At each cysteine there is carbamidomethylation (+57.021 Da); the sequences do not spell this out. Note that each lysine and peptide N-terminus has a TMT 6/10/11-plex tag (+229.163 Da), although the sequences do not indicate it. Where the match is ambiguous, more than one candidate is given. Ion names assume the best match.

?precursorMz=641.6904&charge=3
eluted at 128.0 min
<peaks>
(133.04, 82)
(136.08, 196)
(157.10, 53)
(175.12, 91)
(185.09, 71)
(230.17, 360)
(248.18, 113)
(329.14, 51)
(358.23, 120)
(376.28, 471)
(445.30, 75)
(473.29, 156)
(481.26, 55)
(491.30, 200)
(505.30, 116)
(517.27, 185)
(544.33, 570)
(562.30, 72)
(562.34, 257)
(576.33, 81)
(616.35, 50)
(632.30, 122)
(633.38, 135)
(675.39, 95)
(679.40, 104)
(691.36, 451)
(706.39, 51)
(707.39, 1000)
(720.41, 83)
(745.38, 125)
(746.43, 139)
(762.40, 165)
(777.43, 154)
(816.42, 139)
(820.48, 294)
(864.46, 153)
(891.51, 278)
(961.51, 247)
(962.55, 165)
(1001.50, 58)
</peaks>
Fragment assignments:
| m/z | ion |
|---|---|
| 376.28 | y1 +K |
| 491.30 | y2 +D |
| 562.34 | y3 +A |
| 633.38 | y4 +A |
| 720.41 | y5 +S |
| 777.43 | y6 +G |
| 864.46 | y7 +S |
| 961.51 | y8 +P |
| 481.26 | y8²⁺ |
| 473.29 | b3 +SGV |
| 544.33 | b4 +A |
| 707.39 | b5 +Y |
| 820.48 | b6 +I |
| 891.51 | b7 +A |
| 962.55 | b8 +A |
| 616.35 | y4-NH3 |
| 445.30 | a3 |
| 679.40 | a5 |
| 157.10 | int(GV) |
| 185.09 | int(PS) |
| 329.14 | int(PSGS) |
| 136.08 | imm. Y |
| 230.17 | cleaved tag |
Best candidate: SGVAYIAAPSGSAADK
Confidence: 0.99
Elemental formula: C79[13C]8H141N19[15N]2O27
Theoretical neutral mass: 1922.0515 Da
Precursor error: -1.1 ppm
Backbone bonds with an ion: 13 of 15
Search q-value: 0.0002
Protein: Bifunctional purine biosynthesis protein ATIC (ATIC, P31939)
Residues whose order the peaks leave open: S1-V3
Likely interfering peptide: QFADACGQALDVNER [z=3] - y1 175.12, b2 505.30, y4 517.27, b3 576.33, y5 632.30, b4 691.36, y6 745.38, b5 762.40, y7 816.42, y9 1001.50

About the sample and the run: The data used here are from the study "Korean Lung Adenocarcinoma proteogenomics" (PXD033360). Species of origin: Homo sapiens. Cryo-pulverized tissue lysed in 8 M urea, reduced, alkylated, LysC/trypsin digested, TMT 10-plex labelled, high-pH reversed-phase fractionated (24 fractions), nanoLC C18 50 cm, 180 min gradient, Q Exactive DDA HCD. Recorded for this sample: material: lung tissue; clinical group: never-smoker lung adenocarcinoma without EGFR or ALK alteration; extract: tryptic peptides, high-pH reversed-phase fraction, global proteome; fraction: 21. Peptides were produced with trypsin as the protease. Acquisition details: instrument Q Exactive, fragmentation HCD.